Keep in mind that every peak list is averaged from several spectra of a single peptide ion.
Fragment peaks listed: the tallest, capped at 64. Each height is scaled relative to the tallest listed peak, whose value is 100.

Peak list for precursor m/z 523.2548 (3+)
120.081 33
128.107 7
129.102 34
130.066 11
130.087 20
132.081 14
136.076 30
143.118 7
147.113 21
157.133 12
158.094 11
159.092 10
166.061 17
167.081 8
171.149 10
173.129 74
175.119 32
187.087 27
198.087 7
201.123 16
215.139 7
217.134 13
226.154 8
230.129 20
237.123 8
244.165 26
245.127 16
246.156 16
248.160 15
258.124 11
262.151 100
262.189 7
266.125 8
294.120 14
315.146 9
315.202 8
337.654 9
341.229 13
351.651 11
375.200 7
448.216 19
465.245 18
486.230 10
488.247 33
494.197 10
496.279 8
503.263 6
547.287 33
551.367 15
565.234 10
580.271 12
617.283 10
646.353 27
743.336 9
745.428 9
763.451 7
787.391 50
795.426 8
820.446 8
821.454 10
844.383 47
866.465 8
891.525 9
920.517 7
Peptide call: [+27.9949]-HQAEAHAAIDTFTK
Confidence in the match: very high, 99%
Mods: formylation on the N-terminus; Calculated monoisotopic mass: 1566.7427 Da; Bond coverage: 9 of 13; Taxon: Escherichia coli
Fragment matches:
147.11	y1
248.16	y2
496.28	y4
795.43	y7
866.47	y8
166.06	b1
294.12	b2
494.20	b4
565.23	b5
351.65	b6 2+
129.10	y1-H2O
130.09	y1-NH3
266.13	a2
120.08	immonium F

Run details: The sample comes from Escherichia coli. The peptide ions were fragmented by HCD.